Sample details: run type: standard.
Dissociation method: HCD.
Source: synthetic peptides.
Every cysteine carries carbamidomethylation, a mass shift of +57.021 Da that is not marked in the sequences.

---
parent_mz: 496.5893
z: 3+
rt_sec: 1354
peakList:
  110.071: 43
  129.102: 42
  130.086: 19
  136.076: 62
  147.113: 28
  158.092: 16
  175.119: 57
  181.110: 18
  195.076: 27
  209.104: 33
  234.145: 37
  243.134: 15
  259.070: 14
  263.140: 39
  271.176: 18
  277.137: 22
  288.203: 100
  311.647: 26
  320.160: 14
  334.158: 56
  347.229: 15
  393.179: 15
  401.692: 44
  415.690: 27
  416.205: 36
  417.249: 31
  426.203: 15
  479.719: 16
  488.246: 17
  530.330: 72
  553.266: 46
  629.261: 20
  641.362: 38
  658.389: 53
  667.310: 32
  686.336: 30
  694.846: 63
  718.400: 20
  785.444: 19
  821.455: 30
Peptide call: VCRHNYQLELR, probability 99%
PTMs: only the fixed ones; Error: -0.2 ppm; Intensity explained: 65%; Bonds covered: 9 of 10; Neutral mass: 1486.746 Da
Peak assignments: 110.071: imm H, 136.076: imm Y, 158.092: y1-NH3, 175.119: y1, 243.134: int LE, 271.176: y2-NH3, 277.137: b4++, 288.203: y2, 334.158: b5++, 415.690: b6++, 416.205: b3, 417.249: y3, 479.719: b7++, 530.330: y4, 553.266: b4, 641.362: y5-NH3, 658.389: y5, 667.310: b5, 686.336: y10-NH3++, 694.846: y10++, 821.455: y6